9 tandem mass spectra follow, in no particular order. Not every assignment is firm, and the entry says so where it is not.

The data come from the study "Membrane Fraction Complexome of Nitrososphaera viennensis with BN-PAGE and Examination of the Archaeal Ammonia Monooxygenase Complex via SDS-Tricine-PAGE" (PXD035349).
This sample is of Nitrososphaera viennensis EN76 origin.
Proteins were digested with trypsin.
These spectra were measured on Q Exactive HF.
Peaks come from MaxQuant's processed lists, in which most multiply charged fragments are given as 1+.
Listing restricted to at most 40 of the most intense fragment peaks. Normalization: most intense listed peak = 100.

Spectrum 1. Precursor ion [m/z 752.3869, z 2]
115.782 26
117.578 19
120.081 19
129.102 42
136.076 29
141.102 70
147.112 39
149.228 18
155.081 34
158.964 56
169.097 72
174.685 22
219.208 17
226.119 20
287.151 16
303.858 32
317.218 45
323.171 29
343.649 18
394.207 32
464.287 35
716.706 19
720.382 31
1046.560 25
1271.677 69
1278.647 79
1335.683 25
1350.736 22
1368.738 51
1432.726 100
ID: APGPAAEM[Oxidation]WIFGLK (low, 45%); alternatively APGPATDMWIFGLK (very low, 25%)
Neutral mass: 1502.759 Da
Peaks accounted for (first sequence):
- immonium F, 120.081
- y1-H2O, 129.102
- a2, 141.102
- y1, 147.112
- internal-PG, 155.081
- b2, 169.097
- b3, 226.119
- y3, 317.218
- b4, 323.171
- b5, 394.207
- y4, 464.287
- precursor-CH4SO 2+, 720.382
- y9-CH4SO, 1046.560
- y12-CH4SO, 1271.677
- y11, 1278.647
- y12, 1335.683
- y13-CH4SO, 1368.738
- y13, 1432.726

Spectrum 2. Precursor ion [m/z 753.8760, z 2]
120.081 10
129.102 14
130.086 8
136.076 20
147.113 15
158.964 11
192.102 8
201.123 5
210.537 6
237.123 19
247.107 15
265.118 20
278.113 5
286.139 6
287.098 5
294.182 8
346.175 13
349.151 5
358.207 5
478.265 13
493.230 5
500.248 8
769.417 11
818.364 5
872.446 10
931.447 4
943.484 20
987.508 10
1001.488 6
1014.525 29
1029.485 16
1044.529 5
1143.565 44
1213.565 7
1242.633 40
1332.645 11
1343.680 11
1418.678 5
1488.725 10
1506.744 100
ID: unknown
Neutral mass: 1505.737 Da

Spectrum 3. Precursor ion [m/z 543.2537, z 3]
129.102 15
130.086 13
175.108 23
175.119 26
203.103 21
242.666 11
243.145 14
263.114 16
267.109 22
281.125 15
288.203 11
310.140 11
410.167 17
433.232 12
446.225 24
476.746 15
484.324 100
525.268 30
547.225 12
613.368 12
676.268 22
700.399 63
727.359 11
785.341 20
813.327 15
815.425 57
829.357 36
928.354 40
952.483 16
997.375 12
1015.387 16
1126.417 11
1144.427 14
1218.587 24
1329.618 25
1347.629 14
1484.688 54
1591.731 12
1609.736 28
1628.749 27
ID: unassigned
Neutral mass: 1626.739 Da

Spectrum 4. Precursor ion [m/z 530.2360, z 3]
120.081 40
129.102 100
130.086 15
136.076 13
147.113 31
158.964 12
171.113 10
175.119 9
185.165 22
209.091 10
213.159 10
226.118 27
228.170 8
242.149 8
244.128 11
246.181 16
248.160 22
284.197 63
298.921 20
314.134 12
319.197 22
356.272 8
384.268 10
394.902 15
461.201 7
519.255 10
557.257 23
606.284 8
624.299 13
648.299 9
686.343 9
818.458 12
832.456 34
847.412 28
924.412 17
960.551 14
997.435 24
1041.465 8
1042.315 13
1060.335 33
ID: DKPTDFNM[Oxidation]SW[Dioxidation]ATK (high, 90%)
Mass error: -0.9 ppm; Backbone bonds with an ion: 6 of 12; Species: Nitrososphaera viennensis; Neutral mass: 1587.686 Da
Peaks accounted for:
- immonium F, 120.081
- y1-H2O, 129.102
- y1-NH3, 130.086
- y1, 147.113
- b2-H2O, 226.118
- b2, 244.128
- y2, 248.160
- internal-PTD, 314.134
- y3, 319.197
- internal-PTDF, 461.201
- y4-H2O, 519.255
- b5, 557.257
- y5-H2O, 606.284
- y5, 624.299

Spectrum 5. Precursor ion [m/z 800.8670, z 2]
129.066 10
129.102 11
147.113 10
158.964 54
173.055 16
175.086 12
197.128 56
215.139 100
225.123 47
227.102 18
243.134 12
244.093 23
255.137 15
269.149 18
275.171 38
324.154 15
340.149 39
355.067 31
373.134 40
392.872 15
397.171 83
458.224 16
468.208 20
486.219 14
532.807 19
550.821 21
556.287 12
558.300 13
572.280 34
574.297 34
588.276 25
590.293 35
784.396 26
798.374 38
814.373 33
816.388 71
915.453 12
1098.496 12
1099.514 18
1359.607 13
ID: LENEISM[Dioxidation]YERER (low, 40%)
Neutral mass: 1599.719 Da
Peaks accounted for:
- a2, 215.139
- b2-H2O, 225.123
- b2, 243.134
- b3-NH3, 340.149
- internal-ENE, 373.134
- a4, 458.224
- b4-H2O, 468.208
- b4, 486.219
- y4-NH3, 572.280
- y8-NH3, 1098.496

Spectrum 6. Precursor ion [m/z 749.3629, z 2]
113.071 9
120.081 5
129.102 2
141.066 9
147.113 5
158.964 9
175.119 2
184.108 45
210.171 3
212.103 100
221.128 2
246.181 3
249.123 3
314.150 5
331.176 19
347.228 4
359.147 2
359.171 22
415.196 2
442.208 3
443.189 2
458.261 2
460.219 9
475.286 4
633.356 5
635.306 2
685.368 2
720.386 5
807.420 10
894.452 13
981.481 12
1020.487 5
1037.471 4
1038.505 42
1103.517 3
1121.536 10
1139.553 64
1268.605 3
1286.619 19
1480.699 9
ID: [Delta:H(2)C(2)]-NAFTGSSSSGTQTVK (high, 85%)
Mass error: +0.4 ppm; Backbone bonds with an ion: 13 of 14; Species: Nitrososphaera viennensis; Neutral mass: 1496.711 Da
Peaks accounted for:
- a1, 113.071
- immonium F, 120.081
- y1-H2O, 129.102
- b1, 141.066
- y1, 147.113
- a2, 184.108
- b2, 212.103
- internal-FT-CO, 221.128
- y2, 246.181
- internal-FT, 249.123
- a3, 331.176
- y3, 347.228
- b3, 359.171
- b4-H2O, 442.208
- b4-NH3, 443.189
- y4-NH3, 458.261
- b4, 460.219
- y4, 475.286
- y6, 633.356
- y13-NH3 2+, 635.306
- y7, 720.386
- y8, 807.420
- y9, 894.452
- y10, 981.481
- y11-H2O, 1020.487
- y11, 1038.505
- y12-H2O, 1121.536
- y12, 1139.553
- y13-H2O, 1268.605
- y13, 1286.619

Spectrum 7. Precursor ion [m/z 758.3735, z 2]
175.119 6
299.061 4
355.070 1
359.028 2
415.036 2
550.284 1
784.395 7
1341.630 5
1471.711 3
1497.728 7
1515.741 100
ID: unidentified
Neutral mass: 1514.732 Da

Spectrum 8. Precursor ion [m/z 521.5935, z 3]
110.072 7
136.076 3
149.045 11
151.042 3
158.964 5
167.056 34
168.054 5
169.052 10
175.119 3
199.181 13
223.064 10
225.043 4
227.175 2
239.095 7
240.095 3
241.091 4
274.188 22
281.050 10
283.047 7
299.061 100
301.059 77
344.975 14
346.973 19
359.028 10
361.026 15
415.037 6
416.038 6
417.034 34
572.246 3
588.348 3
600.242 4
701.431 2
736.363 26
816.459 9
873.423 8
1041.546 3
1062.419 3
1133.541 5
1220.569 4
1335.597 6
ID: IIDSPYHPYSDVR selected as M+1 (very high, 99%)
Backbone bonds with an ion: 7 of 12; Species: Nitrososphaera viennensis; Neutral mass: 1561.759 Da (M+1 peak)
Peaks accounted for:
- immonium H, 110.072
- immonium Y, 136.076
- y1, 175.119
- a2, 199.181
- b2, 227.175
- y2, 274.188
- y6, 736.363
- y7, 873.423
- y9, 1133.541
- y10, 1220.569
- y11, 1335.597

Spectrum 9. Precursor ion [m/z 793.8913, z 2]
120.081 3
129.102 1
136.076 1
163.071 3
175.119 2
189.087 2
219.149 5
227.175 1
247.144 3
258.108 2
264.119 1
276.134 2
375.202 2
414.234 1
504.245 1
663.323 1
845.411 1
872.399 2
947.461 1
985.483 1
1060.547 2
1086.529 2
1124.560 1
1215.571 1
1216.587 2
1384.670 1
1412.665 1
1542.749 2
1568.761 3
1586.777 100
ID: no reliable match
Neutral mass: 1585.768 Da